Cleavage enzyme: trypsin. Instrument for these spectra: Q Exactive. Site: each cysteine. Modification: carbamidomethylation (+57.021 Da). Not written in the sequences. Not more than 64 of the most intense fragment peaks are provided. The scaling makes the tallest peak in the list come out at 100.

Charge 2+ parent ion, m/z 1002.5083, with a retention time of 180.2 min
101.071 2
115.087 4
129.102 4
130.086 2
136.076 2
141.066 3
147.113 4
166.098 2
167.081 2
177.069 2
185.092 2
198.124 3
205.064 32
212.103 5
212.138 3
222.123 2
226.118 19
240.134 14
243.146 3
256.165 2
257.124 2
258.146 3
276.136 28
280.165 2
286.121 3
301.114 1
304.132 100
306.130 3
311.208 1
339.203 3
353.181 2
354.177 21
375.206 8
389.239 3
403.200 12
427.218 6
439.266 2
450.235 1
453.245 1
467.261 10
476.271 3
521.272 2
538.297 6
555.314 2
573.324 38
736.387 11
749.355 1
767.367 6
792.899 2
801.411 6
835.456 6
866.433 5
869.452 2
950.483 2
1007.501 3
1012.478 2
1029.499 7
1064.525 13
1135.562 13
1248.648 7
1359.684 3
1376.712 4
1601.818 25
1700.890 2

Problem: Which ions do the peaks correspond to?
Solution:
m/z 304.132: b3
m/z 573.324: y5
m/z 205.064: b2
m/z 276.136: a3
m/z 1601.818: y15
m/z 354.177: int. PQQ
m/z 226.118: int. PQ
m/z 240.134: b3-CH4SO
m/z 1135.562: y11
m/z 1064.525: y10
m/z 403.200: b4
m/z 736.387: y6
m/z 467.261: int. PQQL
m/z 375.206: a4
m/z 1248.648: y12
m/z 801.411: y15(2+)
m/z 835.456: y7
m/z 538.297: int. PQQLA
m/z 427.218: int. PSLE
m/z 129.102: y1-H2O
m/z 1376.712: y13
m/z 147.113: y1
m/z 339.203: b4-CH4SO
m/z 258.146: y2-H2O
m/z 198.124: int. PQ-CO
m/z 1359.684: y13-NH3
m/z 1007.501: y9
m/z 141.066: b2-CH4SO
m/z 389.239: y3
m/z 286.121: b3-H2O
m/z 476.271: y4
m/z 555.314: y5-H2O
m/z 136.076: immonium Y
m/z 101.071: immonium Q
m/z 177.069: a2
m/z 792.899: y15-NH3(2+)
m/z 950.483: y8
m/z 1700.890: y16
m/z 185.092: int. PS
m/z 256.165: int. GVV
m/z 130.086: y1-NH3
m/z 167.081: int. PS-H2O
m/z 257.124: int. QQ
m/z 869.452: b8
m/z 453.245: int. VPQQ
m/z 301.114: int. AGGD

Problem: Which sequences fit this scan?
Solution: M(ox)GVVPQQLAGGDVYPSLEK - 0.99

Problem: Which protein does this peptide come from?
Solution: ABC transporter, substrate-binding protein, family 7 (L490_4178, A0ABR4RIB3), residues 190 to 208.

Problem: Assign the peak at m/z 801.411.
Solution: Assignment for m/z 801.411: y15(2+), i.e. the last 15 residues (PQQLAGGDVYPSLEK), charge 2+.

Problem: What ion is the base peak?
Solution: m/z 304.132 is b3: the first 3 residues (MGV), charge 1+.